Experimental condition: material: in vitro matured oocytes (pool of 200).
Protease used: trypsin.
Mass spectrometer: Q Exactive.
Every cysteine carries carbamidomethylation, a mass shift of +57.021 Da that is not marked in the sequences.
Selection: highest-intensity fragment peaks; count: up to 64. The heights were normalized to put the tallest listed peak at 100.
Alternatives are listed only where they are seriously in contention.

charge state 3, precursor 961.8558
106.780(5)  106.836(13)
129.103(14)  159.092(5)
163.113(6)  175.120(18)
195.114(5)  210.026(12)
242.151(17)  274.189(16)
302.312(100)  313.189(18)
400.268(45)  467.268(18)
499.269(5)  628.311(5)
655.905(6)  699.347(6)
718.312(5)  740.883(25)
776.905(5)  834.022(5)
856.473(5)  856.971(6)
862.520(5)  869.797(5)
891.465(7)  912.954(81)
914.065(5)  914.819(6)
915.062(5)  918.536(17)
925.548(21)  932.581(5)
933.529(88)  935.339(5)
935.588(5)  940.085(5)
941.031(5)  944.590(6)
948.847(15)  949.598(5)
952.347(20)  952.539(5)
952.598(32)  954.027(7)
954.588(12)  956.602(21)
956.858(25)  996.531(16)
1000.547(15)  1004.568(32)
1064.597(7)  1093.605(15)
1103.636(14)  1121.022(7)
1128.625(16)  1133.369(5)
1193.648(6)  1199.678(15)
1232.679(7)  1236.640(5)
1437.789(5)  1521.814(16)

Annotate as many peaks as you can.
{"y8": 933.529, "y9": 1004.568, "y8++": 467.268, "b4": 313.189, "y1": 175.120, "b3": 242.151, "y2": 274.189, "y21++": 1128.625, "y18++": 1000.547, "y10": 1103.636, "y11": 1232.679, "y19++": 1064.597, "b7": 699.347, "b6": 628.311, "b5": 499.269, "b15++": 776.905, "Imm-W": 159.092}

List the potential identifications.
* AAVAWEAGKPLSIEEVEVAPPKAHEVR	0.99

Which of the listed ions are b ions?
b3, b4, b5, b6, b7 and b15.